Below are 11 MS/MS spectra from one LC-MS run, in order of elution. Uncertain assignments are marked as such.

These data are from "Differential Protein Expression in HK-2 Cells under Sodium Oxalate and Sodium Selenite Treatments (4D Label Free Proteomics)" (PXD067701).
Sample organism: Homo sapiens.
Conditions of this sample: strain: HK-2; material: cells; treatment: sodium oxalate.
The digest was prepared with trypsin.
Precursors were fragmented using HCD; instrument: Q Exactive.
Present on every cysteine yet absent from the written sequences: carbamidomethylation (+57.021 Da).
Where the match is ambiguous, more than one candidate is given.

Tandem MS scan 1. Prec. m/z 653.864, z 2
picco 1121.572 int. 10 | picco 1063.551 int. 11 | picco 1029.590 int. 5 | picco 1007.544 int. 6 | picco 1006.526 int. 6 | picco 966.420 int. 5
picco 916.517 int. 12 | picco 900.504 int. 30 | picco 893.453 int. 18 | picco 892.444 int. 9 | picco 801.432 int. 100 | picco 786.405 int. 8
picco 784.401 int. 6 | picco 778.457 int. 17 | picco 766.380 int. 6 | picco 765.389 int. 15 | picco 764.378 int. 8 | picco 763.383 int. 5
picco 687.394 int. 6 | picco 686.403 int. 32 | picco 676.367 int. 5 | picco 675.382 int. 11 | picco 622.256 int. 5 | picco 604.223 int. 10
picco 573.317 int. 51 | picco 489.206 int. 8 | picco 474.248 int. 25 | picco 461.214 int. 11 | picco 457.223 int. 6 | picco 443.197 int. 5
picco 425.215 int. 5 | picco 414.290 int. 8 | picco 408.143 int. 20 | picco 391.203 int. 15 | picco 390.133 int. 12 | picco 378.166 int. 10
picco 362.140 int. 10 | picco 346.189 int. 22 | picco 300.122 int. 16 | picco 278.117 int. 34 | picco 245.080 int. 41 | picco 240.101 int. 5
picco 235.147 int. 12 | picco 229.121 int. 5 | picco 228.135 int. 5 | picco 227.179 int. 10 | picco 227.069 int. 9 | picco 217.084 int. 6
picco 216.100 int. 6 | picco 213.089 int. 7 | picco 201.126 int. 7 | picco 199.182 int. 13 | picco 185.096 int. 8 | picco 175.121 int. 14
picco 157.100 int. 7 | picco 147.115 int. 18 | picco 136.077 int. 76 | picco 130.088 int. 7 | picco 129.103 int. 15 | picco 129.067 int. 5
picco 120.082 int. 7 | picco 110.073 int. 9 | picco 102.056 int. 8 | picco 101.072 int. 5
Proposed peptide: YNLLQSSSPAVK 0.65
Peak identities: {"101.072": "imm(Q)", "129.103": "y1-H2O", "130.088": "y1-NH3", "136.077": "imm(Y)", "147.115": "y1", "278.117": "b2", "391.203": "b3", "675.382": "y7", "786.405": "y8-NH3", "893.453": "b8", "916.517": "y9", "1029.590": "y10"}

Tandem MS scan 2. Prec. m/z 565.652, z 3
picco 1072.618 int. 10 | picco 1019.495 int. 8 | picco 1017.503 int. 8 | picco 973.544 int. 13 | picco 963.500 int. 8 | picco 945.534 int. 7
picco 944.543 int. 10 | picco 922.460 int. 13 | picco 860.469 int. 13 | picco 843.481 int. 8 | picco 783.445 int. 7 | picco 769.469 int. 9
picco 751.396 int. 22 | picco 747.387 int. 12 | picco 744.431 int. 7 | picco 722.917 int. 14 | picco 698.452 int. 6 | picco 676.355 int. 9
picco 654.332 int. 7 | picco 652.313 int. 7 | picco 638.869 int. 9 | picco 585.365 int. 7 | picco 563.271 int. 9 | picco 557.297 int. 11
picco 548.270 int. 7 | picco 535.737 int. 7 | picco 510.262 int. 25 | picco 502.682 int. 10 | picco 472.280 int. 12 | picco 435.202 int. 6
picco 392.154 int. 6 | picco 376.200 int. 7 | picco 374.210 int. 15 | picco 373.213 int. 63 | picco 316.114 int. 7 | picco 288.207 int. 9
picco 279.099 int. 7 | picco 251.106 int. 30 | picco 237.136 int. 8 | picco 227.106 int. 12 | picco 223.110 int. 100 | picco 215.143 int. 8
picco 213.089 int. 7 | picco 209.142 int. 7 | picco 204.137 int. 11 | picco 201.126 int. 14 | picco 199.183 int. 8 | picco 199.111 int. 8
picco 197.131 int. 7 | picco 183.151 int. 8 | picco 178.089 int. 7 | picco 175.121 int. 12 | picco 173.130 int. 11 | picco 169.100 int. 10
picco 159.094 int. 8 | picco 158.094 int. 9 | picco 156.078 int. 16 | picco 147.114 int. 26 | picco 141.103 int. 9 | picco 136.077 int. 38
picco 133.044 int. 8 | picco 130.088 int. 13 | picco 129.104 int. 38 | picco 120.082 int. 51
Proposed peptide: SYPAHEQIALLVPEK 0.99
Peak identities: {"129.104": "y1-H2O", "130.088": "y1-NH3", "136.077": "imm(Y)", "147.114": "y1", "223.110": "a2", "251.106": "b2", "373.213": "y3", "435.202": "PAHE internal", "472.280": "y4", "585.365": "y5", "638.869": "y11^2", "698.452": "y6", "722.917": "y13^2"}

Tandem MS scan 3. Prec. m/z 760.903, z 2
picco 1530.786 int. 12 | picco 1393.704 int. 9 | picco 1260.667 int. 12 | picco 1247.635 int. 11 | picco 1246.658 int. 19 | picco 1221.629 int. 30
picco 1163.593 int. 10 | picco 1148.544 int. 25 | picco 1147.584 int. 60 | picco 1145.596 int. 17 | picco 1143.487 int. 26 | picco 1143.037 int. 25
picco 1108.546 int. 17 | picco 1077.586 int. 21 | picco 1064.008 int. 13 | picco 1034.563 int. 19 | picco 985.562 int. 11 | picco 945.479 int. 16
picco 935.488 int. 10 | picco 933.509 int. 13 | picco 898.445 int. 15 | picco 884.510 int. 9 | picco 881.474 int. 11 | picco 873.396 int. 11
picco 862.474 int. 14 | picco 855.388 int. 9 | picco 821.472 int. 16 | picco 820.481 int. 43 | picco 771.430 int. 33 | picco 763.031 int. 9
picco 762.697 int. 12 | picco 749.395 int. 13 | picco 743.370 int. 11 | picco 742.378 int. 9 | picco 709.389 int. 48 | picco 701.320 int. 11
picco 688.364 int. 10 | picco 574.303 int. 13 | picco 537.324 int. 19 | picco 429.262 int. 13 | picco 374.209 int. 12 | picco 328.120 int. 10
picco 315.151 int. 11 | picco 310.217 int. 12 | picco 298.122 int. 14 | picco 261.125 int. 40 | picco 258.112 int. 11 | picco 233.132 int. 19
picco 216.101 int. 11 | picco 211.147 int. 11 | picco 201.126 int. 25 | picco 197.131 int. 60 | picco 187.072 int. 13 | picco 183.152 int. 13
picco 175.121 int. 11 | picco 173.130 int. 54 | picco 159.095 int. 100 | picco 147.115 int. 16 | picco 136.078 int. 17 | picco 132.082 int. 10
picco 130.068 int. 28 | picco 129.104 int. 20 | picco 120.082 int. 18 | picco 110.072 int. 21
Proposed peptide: YPLPDDPSVPAPPR 0.85
Peak identities: {"136.078": "imm(Y)", "175.121": "y1", "233.132": "a2", "261.125": "b2", "374.209": "b3", "537.324": "y5", "574.303": "y11^2", "701.320": "b6", "820.481": "y8", "935.488": "y9", "1147.584": "y11", "1260.667": "y12"}

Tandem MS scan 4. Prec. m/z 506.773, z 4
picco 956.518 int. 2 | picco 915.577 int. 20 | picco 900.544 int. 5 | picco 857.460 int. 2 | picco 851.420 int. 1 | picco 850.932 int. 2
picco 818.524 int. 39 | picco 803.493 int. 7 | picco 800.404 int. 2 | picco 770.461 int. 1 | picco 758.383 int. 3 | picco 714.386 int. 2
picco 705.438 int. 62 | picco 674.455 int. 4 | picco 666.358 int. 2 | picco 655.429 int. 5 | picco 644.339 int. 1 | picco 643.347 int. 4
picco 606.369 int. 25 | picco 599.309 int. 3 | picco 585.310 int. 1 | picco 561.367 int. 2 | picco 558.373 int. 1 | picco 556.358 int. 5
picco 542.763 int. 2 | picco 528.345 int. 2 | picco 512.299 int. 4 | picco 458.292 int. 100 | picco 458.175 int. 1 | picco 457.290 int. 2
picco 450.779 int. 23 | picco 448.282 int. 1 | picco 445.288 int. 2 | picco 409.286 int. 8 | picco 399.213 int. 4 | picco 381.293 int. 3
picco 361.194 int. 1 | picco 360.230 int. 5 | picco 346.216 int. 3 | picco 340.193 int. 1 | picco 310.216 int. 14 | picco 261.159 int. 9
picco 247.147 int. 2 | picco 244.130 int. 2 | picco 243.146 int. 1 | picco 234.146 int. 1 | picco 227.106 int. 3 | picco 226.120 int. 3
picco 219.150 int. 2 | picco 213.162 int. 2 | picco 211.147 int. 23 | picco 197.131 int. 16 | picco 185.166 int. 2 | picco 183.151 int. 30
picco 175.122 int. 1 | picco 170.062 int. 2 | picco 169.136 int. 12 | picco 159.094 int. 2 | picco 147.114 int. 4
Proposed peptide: LPLTGSTFHDQIAMLSHR 0.90
Peak identities: {"175.122": "y1", "183.151": "a2", "211.147": "b2", "399.213": "y3", "512.299": "y4", "599.309": "b11^2", "643.347": "y5", "714.386": "y6", "800.404": "y14^2", "850.932": "y15^2"}

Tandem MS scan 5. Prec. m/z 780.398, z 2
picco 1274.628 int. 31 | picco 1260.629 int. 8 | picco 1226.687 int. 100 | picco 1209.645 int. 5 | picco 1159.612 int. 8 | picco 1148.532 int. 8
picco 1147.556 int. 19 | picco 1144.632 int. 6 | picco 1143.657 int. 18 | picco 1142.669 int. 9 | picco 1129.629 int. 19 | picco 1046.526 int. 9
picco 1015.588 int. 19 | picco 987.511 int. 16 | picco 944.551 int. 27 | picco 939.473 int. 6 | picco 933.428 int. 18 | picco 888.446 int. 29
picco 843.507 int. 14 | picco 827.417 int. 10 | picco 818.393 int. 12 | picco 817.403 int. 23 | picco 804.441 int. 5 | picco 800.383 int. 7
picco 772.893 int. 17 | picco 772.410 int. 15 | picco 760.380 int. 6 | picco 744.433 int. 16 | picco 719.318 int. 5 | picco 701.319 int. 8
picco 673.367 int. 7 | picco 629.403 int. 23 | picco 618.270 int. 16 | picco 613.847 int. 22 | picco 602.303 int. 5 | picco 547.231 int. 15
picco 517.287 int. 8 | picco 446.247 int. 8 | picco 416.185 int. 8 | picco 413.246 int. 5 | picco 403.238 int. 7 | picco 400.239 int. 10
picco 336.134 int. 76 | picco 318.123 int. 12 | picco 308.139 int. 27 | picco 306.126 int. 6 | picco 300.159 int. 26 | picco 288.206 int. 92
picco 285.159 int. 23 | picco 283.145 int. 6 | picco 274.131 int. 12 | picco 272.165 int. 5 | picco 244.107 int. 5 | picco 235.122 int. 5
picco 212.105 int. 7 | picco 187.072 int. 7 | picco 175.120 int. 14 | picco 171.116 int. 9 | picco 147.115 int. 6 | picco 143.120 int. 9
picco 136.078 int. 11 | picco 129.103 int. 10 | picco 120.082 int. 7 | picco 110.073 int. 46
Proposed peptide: DAILCVAGGWAGGNAK 0.90
Peak identities: {"129.103": "y1-H2O", "147.115": "y1", "187.072": "b2", "272.165": "a3", "300.159": "b3", "413.246": "b4", "446.247": "y5", "517.287": "y6", "760.380": "y8", "800.383": "y9-NH3", "817.403": "y9", "888.446": "y10", "987.511": "y11", "1147.556": "y12", "1260.629": "y13"}

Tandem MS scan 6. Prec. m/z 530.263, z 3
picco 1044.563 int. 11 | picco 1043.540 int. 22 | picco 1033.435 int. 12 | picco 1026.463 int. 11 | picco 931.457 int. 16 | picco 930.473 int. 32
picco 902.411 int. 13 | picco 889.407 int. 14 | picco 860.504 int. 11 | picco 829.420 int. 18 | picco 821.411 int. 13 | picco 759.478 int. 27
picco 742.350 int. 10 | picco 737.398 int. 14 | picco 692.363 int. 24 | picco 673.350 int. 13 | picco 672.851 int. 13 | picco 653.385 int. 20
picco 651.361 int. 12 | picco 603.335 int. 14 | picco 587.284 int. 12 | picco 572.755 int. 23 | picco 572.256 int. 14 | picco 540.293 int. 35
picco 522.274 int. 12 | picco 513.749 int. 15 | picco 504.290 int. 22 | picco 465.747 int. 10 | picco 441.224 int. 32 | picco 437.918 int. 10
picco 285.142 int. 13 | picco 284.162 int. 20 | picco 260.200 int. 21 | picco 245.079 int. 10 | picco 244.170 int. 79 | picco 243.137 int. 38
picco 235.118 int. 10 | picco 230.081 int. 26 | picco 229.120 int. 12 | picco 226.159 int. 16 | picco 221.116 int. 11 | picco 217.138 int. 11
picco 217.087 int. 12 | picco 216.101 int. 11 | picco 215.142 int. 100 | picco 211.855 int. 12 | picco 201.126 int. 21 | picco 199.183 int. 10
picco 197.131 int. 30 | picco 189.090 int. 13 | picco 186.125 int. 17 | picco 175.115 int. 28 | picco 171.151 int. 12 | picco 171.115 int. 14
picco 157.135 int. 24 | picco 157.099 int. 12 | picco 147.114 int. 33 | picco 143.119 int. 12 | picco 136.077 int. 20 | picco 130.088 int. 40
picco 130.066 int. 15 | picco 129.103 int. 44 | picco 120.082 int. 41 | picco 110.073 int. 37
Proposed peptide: TTNVFHFTFMSEK 0.65
Peak identities: {"110.073": "imm(H)", "120.082": "imm(F)", "129.103": "y1-H2O", "130.066": "y2-NH3^2", "130.088": "y1-NH3", "147.114": "y1", "513.749": "y8^2", "587.284": "y9^2", "742.350": "y6", "829.420": "b7-H2O", "889.407": "y7", "931.457": "b8-NH3", "1026.463": "y8"}

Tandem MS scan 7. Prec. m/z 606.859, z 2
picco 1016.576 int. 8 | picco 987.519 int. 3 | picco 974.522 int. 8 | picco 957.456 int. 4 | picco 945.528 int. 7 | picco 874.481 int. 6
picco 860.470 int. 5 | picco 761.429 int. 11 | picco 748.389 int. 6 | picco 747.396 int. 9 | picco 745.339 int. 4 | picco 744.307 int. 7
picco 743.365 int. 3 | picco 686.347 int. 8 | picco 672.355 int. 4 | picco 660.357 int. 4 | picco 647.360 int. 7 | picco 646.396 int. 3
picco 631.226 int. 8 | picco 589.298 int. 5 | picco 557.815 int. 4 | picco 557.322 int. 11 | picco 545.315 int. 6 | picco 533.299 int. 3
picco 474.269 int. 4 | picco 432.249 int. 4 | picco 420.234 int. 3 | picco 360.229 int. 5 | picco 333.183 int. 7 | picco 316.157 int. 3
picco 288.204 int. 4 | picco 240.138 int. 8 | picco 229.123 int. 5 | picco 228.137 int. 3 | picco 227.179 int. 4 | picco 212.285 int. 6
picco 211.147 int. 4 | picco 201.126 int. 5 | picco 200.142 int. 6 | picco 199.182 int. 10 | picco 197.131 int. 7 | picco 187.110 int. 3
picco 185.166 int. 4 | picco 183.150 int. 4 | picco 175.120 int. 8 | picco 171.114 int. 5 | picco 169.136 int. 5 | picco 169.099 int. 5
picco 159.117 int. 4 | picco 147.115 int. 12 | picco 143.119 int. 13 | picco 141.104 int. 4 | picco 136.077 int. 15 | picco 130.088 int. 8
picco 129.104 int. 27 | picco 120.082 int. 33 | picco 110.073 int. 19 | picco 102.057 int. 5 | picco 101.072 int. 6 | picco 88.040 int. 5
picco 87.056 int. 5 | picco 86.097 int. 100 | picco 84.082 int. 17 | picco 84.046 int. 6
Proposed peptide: VPAALDLITSGR 0.75
Peak identities: {"86.097": "imm(L/I)", "88.040": "imm(D)", "169.136": "a2", "175.120": "y1", "197.131": "b2", "240.138": "PAA internal", "533.299": "y5", "557.322": "y11^2", "646.396": "y6", "761.429": "y7", "945.528": "y9", "1016.576": "y10"}

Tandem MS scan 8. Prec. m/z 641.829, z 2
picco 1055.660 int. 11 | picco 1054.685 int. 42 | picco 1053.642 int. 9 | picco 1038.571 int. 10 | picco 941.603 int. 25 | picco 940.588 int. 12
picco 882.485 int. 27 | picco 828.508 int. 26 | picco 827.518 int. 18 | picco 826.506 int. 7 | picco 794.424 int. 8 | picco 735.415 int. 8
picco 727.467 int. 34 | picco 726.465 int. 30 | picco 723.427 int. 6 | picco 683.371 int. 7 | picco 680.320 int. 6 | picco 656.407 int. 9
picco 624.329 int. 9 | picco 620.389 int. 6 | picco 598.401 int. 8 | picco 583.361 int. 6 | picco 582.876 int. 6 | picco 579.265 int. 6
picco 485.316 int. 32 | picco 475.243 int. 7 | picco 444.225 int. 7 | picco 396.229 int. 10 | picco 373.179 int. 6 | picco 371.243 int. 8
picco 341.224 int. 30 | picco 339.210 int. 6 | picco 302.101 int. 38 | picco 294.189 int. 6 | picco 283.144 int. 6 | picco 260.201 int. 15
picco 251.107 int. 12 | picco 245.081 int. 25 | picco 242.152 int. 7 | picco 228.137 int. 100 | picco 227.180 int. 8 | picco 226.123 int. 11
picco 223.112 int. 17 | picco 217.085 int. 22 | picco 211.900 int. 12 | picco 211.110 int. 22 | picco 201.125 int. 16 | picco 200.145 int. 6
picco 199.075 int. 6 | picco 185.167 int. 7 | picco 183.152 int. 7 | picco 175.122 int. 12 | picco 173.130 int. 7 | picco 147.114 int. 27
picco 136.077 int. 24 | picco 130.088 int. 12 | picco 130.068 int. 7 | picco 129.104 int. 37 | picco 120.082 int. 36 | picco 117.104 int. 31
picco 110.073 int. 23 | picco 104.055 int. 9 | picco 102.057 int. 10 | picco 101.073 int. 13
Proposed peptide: DEGVFDNFVLK 0.99
Peak identities: {"102.057": "imm(E)", "120.082": "imm(F)", "129.104": "y1-H2O", "130.088": "y1-NH3", "147.114": "y1", "217.085": "a2", "245.081": "b2", "260.201": "y2", "302.101": "b3", "620.389": "y5", "735.415": "y6", "882.485": "y7", "1038.571": "y9"}

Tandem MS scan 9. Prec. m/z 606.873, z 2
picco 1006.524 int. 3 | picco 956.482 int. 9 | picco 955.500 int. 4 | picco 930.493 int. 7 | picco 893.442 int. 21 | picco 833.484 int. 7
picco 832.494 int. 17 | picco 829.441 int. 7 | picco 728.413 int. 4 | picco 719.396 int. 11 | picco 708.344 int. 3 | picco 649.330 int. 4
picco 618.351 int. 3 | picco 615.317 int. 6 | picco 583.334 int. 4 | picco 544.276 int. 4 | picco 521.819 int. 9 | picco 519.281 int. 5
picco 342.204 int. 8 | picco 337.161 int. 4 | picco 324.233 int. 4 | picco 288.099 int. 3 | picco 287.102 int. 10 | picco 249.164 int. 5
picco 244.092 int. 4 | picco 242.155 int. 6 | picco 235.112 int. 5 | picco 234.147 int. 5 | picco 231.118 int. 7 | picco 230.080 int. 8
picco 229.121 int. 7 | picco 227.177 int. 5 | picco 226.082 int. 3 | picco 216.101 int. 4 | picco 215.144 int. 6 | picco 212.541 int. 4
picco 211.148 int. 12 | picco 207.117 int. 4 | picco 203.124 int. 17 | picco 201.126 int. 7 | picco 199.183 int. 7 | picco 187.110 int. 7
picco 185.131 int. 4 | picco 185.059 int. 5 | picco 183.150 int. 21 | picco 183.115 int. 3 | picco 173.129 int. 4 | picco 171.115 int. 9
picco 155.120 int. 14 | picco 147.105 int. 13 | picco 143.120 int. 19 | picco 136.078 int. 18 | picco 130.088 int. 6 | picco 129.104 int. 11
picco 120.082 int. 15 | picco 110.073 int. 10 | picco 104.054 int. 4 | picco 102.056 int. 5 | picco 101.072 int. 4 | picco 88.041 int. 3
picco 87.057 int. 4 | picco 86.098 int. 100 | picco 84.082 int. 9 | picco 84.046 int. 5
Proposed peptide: GIPIITVLGDSK 0.85
Peak identities: {"84.082": "imm(K-NH3)", "86.098": "imm(L/I)", "88.041": "imm(D)", "129.104": "y1-H2O", "130.088": "y1-NH3", "143.120": "a2", "171.115": "b2", "234.147": "y2", "324.233": "IPI internal", "519.281": "y5", "521.819": "y10^2", "618.351": "y6", "719.396": "y7", "832.494": "y8"}

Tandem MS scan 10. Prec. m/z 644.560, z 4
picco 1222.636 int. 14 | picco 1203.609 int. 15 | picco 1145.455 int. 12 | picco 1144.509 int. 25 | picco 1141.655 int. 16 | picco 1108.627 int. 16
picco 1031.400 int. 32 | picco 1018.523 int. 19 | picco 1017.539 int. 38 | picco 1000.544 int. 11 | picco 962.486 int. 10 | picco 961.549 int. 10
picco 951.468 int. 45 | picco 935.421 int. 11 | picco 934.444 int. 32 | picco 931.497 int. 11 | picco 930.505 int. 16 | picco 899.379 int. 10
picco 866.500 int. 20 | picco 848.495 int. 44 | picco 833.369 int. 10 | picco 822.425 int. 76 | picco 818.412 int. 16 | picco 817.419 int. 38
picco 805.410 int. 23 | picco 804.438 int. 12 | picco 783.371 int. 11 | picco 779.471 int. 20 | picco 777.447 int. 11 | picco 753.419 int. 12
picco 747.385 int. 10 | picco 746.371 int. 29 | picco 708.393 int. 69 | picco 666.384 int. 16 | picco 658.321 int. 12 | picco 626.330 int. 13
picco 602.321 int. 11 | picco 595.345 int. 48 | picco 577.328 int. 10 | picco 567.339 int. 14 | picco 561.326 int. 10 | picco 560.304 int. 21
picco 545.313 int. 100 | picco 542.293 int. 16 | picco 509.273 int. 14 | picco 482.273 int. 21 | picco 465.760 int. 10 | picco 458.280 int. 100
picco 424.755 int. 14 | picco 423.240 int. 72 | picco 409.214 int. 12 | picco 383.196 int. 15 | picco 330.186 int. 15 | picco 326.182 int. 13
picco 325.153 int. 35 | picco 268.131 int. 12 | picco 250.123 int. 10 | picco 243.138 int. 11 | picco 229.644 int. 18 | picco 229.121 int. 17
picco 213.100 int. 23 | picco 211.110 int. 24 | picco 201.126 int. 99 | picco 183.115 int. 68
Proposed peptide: EVGGMEMAHEGMIWSLAWHPLGH 0.99
Peak identities: {"201.126": "a2", "211.110": "b2-H2O", "213.100": "y2", "229.121": "b2", "268.131": "b3-H2O", "325.153": "b4-H2O", "326.182": "y3", "409.214": "y7^2", "423.240": "y4", "465.760": "y8^2", "509.273": "y9^2", "560.304": "y5", "658.321": "y17^3", "817.419": "y7", "930.505": "y8", "1017.539": "y9", "1203.609": "y10"}

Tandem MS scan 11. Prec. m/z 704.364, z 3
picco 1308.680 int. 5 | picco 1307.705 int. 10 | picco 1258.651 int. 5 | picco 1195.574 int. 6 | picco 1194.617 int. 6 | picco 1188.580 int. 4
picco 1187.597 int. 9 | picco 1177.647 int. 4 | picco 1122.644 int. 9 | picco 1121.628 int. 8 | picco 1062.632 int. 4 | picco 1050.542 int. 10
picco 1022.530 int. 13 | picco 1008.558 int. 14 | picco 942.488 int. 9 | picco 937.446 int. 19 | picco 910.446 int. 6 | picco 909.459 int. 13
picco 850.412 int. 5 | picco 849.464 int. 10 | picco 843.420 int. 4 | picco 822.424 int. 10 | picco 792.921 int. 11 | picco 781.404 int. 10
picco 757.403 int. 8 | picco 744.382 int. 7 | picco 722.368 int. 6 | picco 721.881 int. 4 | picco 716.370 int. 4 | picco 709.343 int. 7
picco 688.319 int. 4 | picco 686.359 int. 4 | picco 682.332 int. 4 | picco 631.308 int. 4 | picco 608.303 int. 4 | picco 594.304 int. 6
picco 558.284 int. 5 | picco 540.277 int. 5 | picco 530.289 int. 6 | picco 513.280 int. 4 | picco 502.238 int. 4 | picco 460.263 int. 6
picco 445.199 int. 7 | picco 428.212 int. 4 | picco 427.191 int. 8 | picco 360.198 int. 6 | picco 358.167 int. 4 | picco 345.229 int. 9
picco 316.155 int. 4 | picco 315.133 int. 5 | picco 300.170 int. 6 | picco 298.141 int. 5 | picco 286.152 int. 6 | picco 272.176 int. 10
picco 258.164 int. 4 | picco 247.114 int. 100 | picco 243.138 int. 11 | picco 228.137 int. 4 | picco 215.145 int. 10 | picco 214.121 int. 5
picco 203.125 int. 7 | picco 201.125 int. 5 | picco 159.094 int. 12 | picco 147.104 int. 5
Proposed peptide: LEDSLWVSLTDQHVQLPM 0.90
Peak identities: {"159.094": "imm(W)", "215.145": "a2", "243.138": "b2", "247.114": "y2", "298.141": "DSL-H2O internal", "316.155": "DSL internal", "358.167": "b3", "360.198": "y3", "427.191": "b4-H2O", "445.199": "b4", "502.238": "DSLW internal", "530.289": "a5", "540.277": "b5-H2O", "558.284": "b5", "843.420": "b7"}